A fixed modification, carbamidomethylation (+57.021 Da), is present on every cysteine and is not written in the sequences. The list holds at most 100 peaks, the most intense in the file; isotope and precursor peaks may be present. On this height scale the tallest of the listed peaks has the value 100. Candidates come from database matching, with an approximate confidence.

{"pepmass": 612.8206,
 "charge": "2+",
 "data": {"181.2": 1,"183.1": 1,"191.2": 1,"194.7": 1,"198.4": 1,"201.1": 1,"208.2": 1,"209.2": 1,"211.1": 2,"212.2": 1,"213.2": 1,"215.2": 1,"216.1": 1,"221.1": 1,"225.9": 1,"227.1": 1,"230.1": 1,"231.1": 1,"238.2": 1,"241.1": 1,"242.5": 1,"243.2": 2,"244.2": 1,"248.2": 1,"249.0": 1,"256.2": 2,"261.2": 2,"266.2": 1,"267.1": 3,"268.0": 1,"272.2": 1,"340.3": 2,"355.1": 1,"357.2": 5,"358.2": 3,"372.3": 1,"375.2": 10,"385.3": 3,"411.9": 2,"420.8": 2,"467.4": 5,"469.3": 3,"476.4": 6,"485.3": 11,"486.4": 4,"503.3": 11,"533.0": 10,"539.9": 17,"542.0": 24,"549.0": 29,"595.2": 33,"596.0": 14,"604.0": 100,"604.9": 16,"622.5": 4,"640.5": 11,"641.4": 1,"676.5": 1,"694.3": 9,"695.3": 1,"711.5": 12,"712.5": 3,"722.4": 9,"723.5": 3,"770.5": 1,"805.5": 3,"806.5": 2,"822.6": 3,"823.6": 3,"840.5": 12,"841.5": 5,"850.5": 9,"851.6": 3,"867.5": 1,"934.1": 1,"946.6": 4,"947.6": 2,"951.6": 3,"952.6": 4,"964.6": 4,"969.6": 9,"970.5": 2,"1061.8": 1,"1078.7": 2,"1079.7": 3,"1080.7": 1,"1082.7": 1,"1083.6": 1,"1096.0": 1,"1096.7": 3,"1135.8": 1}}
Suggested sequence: AAIEEAHKNNK (0.99)
Mods: none | Theoretical neutral mass: 1223.6258 Da | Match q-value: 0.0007 | Protein: 3-hexulose-6-phosphate synthase (SAV0570, Q99W39) | Neutral mass: 1223.627 Da | Residues the ladder does not order: none
Peak identities: 243.2 = y2-H2O; 256.2 = b3; 375.2 = y3; 385.3 = b4; 420.8 = y7 2+; 476.4 = y8-H2O 2+; 485.3 = y4-H2O or y8 2+; 503.3 = y4; 533.0 = y9-H2O 2+; 539.9 = b10 2+; 542.0 = y9 2+; 604.0 = precursor-H2O 2+; 622.5 = y5-H2O; 640.5 = y5; 641.4 = y5 M+1; 711.5 = y6; 712.5 = y6 M+1; 722.4 = b7; 723.5 = b7 M+1; 840.5 = y7; 841.5 = y7 M+1; 850.5 = b8; 851.6 = b8 M+1; 946.6 = b9-H2O; 951.6 = y8-H2O; 952.6 = y8-NH3; 964.6 = b9; 969.6 = y8; 970.5 = y8 M+1; 1078.7 = b10

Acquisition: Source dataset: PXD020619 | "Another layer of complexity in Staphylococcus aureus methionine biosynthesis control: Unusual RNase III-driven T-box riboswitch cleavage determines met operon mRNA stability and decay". The material is from Staphylococcus aureus subsp. aureus str. Newman. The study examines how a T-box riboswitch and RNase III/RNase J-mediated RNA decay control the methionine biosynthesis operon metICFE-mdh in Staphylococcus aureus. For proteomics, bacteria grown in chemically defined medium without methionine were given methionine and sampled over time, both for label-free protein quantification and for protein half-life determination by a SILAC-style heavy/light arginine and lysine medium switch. The sample: strain: Newman; material: cells; medium: chemically defined medium without methionine; treatment: methionine addition after methionine deprivation; dose: 10 mM methionine. Proteolytic enzyme: trypsin. Low-resolution MS/MS; allow 0.5 m/z on fragment masses.